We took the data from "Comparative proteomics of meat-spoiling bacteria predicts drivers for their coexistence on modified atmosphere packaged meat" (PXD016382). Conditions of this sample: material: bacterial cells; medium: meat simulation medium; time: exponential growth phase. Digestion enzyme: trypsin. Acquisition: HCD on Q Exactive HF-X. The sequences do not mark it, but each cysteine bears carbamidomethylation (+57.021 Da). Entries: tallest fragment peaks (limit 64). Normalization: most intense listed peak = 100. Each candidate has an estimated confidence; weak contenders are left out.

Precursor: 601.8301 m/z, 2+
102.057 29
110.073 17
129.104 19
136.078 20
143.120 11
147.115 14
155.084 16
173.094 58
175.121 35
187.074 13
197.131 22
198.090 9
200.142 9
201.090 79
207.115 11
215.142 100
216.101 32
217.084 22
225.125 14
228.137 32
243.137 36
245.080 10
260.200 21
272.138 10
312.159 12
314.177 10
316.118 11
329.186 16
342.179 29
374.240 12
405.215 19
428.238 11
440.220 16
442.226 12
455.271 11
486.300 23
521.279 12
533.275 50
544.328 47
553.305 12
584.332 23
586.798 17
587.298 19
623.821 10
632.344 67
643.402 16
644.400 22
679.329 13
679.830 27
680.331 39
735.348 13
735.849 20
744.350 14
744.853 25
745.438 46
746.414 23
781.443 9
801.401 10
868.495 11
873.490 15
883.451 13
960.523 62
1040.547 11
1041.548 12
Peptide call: EISQLVQTER
Probability: 99%
Modified residues: none
Molecular formula: C50H87N15O19
Theoretical neutral mass: 1201.6303 Da
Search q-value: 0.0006
Protein match: Hemolysin family protein (RAK27_15565, A0AAW9JWR3)
Position in protein: 238-247
Neutral mass: 1201.646 Da
Explained peaks: 175.121 (y1), 405.215 (y3), 533.275 (y4), 632.344 (y5), 873.490 (y7), 960.523 (y8), 243.137 (b2), 428.238 (y7-H2O^2), 225.125 (b2-H2O), 312.159 (b3-H2O), 440.220 (b4-H2O), 553.305 (b5-H2O), 102.057 (a1), 215.142 (a2), 329.186 (ISQ internal)